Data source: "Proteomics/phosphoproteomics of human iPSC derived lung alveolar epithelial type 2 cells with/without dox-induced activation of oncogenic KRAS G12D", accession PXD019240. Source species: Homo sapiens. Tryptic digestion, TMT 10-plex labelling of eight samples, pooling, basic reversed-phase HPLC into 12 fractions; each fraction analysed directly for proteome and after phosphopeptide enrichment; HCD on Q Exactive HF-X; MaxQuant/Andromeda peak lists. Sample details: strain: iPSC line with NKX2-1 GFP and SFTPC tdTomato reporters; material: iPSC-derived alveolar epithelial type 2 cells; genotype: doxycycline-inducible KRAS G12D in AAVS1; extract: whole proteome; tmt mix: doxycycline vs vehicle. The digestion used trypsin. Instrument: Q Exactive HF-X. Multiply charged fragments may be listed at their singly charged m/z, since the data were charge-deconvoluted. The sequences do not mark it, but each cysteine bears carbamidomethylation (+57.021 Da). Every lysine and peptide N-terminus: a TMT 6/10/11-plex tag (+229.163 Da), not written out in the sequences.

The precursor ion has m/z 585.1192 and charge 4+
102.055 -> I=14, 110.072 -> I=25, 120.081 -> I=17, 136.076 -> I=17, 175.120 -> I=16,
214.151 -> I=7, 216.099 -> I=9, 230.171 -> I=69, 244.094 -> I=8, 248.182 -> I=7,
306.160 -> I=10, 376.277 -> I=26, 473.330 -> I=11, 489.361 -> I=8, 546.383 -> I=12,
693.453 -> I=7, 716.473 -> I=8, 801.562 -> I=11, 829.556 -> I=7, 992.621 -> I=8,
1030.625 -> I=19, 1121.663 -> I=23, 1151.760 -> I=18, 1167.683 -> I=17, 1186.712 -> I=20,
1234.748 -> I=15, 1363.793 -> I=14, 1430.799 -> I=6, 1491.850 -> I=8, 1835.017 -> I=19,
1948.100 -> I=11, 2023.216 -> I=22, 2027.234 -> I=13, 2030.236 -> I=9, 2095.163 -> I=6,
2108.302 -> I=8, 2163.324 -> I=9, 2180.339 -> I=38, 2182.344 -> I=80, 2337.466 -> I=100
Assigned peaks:
y1 +K: 376.277
y2 +L: 489.361
y3 +G: 546.383
y4 +F: 693.453
y6 +KT: 1151.760
b2 +EK: 716.473
b3 +I: 829.556
b6 +IED: 1186.712
a3: 801.562
precursor: 2337.466
immonium E: 102.055
immonium F: 120.081
tag ion: 230.171
Peptide call: EKIIEDKTFGLK
Assignment confidence: secure
Other possibilities: none close
Chemical formula: C97[13C]16H189N19[15N]4O28
Calculated mass: 2336.4491 Da
Backbone bonds with an ion: 7 of 11
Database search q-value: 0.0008
From protein: Zinc finger CCCH domain-containing protein 15 (ZC3H15, Q8WU90)
Position in protein: 21-32
Species: Homo sapiens
Precursor neutral mass: 2336.448 Da
Residues whose order the peaks leave open: E1-K2, I4-D6, K7-T8